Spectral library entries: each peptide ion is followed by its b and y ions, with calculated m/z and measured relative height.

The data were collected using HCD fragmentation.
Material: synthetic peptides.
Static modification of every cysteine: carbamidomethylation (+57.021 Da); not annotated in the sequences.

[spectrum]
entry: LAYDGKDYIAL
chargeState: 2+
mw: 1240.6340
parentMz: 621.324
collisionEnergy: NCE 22
# Ion m/z;intensity %;assignment
132.102;29;y1
185.128;53;b2
203.139;87;y2
316.223;3;y3
348.192;11;b3
463.219;11;b4
463.716;12;b8++
479.286;1;y4
520.258;27;b9++
529.264;41;y9++
555.777;49;b10++
564.782;3;y10++
648.335;5;b6
722.408;2;y6
763.362;8;b7
779.430;17;y7
894.457;34;y8
926.425;54;b8
1039.510;100;b9
1057.520;74;y9
1110.547;36;b10
1128.557;14;y10

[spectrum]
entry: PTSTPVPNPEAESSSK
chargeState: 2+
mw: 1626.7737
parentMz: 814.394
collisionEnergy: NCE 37
# Ion m/z;intensity %;assignment
147.113;12;y1
199.108;41;b2
234.145;12;y2
286.140;17;b3
387.187;19;b4
408.209;21;y4
484.240;9;b5
537.251;12;y5
608.289;31;y6
834.384;83;y8
948.427;9;y9
1045.480;100;y10
1241.601;29;y12

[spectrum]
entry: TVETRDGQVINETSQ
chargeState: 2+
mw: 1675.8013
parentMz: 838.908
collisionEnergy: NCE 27
# Ion m/z;intensity %;assignment
147.076;56;y1
201.123;16;b2
234.108;75;y2
330.166;6;b3
335.156;39;y3
431.214;1;b4
444.215;3;b8++
464.199;11;y4
493.749;7;b9++
550.291;3;b10++
578.242;31;y5
587.315;9;b5
607.312;7;b11++
671.833;23;b12++
691.326;18;y6
702.342;7;b6
722.357;7;b13++
738.850;4;y13++
759.363;5;b7
765.873;3;b14++
790.394;5;y7
887.422;28;b8
975.474;1;y9
986.490;57;b9
1090.501;1;y10
1099.574;100;b10
1213.617;27;b11
1246.602;3;y11
1342.660;43;b12
1347.650;8;y12
1443.707;33;b13
1476.693;9;y13
1530.740;17;b14

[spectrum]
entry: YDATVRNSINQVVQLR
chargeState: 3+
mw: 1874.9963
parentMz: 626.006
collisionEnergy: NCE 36
# Ion m/z;intensity %;assignment
175.119;55;y1
279.098;56;b2
288.203;8;y2
350.135;8;b3
416.262;24;y3
515.330;100;y4
614.398;51;y5
663.884;7;y11++
713.418;19;y12++
742.457;32;y6
763.942;29;y13++
799.460;84;y14++
856.500;72;y7
856.974;59;y15++
907.427;37;b8
1020.511;24;b9
1134.554;9;b10

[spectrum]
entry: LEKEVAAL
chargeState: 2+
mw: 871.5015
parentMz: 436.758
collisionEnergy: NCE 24
# Ion m/z;intensity %;assignment
132.102;80;y1
203.139;49;y2
243.134;22;b2
274.176;6;y3
335.692;10;b6++
371.211;21;b7++
373.245;1;y4
500.271;7;b4
599.340;15;b5
630.382;49;y6
670.377;62;b6
741.414;100;b7
759.425;30;y7

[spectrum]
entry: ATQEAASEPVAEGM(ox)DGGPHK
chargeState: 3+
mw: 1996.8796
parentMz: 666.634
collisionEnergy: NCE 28
# Ion m/z;intensity %;assignment
147.113;22;y1
173.092;22;b2
301.151;8;b3
407.679;7;y8++
430.193;16;b4
438.246;3;y4
472.201;6;y9++
495.267;11;y5
501.230;11;b5
507.719;17;y10++
605.780;100;y12++
610.294;6;y6
670.301;13;y13++
713.817;41;y14++
749.336;50;y15++
757.330;6;y7
784.854;52;y16++
788.342;6;b8
814.351;30;y8
849.375;51;y17++
913.405;15;y18++
943.394;20;y9
1014.431;32;y10
1210.552;28;y12

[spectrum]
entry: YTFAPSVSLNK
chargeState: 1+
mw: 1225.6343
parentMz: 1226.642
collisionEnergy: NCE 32
# Ion m/z;intensity %;assignment
261.156;10;y2
265.118;7;b2
374.240;7;y3
412.187;13;b3
461.272;35;y4
483.224;16;b4
560.340;13;y5
580.277;3;b5
647.372;3;y6
667.309;4;b6
744.425;100;y7
766.377;5;b7
815.462;23;y8
853.409;3;b8
962.531;9;y9

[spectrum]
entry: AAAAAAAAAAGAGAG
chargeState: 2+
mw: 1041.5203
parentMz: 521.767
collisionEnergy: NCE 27
# Ion m/z;intensity %;assignment
143.081;41;b2
147.076;50;y2
204.098;44;y3
214.119;62;b3
275.135;13;y4
285.156;82;b4
332.156;29;y5
356.193;100;b5
403.194;31;y6
427.230;99;b6
474.231;29;y7
498.267;89;b7
545.268;23;y8
569.304;77;b8
640.341;57;b9
711.378;35;b10
758.379;6;y11
768.400;62;b11
839.437;11;b12
896.458;35;b13

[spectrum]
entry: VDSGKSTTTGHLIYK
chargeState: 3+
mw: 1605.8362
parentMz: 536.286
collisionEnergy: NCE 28
# Ion m/z;intensity %;assignment
147.113;19;y1
215.103;42;b2
302.135;4;b3
310.176;27;y2
337.205;10;y5++
338.169;1;b7++
359.156;1;b4
365.716;6;y6++
388.693;1;b8++
416.240;9;y7++
423.260;10;y3
466.764;5;y8++
487.251;2;b5
517.287;2;y9++
560.803;10;y10++
574.283;1;b6
592.799;22;b12++
624.851;8;y11++
649.341;16;b13++
653.362;17;y12++
673.403;6;y5
675.331;2;b7
696.878;90;y13++
730.425;15;y6
730.873;8;b14++
754.391;100;y14++
776.378;3;b8
831.472;11;y7
877.426;1;b9
932.520;5;y8
934.448;3;b10
1033.568;4;y9
1120.600;9;y10

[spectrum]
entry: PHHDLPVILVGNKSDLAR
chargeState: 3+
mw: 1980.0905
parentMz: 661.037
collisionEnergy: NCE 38
# Ion m/z;intensity %;assignment
175.119;49;y1
235.119;93;b2
246.156;3;y2
300.648;10;b5++
349.174;53;b6++
359.240;55;y3
372.178;10;b3
398.709;18;b7++
430.733;8;y8++
455.251;9;b8++
474.267;12;y4
480.267;7;y9++
487.205;29;b4
536.809;2;y10++
561.299;42;y5
600.289;52;b5
689.394;17;y6
691.412;3;y13++
697.342;3;b6
796.410;46;b7
803.437;16;y7
860.458;100;y8
909.494;21;b8
942.526;7;y17++
959.527;65;y9
1072.611;36;y10
1185.695;17;y11
1381.816;25;y13